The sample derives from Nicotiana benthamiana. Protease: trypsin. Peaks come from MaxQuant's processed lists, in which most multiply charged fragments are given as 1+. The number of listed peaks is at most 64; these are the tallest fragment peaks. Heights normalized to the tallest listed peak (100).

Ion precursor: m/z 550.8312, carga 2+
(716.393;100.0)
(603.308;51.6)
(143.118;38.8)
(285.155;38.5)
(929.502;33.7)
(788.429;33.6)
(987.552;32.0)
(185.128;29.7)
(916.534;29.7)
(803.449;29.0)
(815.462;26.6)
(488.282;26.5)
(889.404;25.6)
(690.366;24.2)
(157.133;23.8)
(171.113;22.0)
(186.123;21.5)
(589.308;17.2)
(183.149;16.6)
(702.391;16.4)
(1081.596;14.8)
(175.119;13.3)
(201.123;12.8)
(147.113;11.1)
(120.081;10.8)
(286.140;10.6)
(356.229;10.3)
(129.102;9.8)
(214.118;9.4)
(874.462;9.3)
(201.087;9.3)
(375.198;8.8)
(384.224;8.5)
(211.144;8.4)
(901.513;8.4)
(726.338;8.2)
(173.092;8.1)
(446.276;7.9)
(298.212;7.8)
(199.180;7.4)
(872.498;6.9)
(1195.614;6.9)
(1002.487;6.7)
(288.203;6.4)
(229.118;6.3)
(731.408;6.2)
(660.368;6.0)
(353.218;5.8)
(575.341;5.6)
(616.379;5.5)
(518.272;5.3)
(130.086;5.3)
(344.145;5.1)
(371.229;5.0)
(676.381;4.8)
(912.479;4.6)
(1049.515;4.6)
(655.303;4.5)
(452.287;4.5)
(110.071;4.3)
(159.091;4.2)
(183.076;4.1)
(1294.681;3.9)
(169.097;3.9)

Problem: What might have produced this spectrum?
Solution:
* IALLDSELVK	confident

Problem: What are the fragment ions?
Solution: 129.10 -> y1-H2O | 130.09 -> y1-NH3 | 147.11 -> y1 | 157.13 -> a2 | 185.13 -> b2 | 298.21 -> b3 | 575.34 -> y5 | 690.37 -> y6 | 803.45 -> y7 | 916.53 -> y8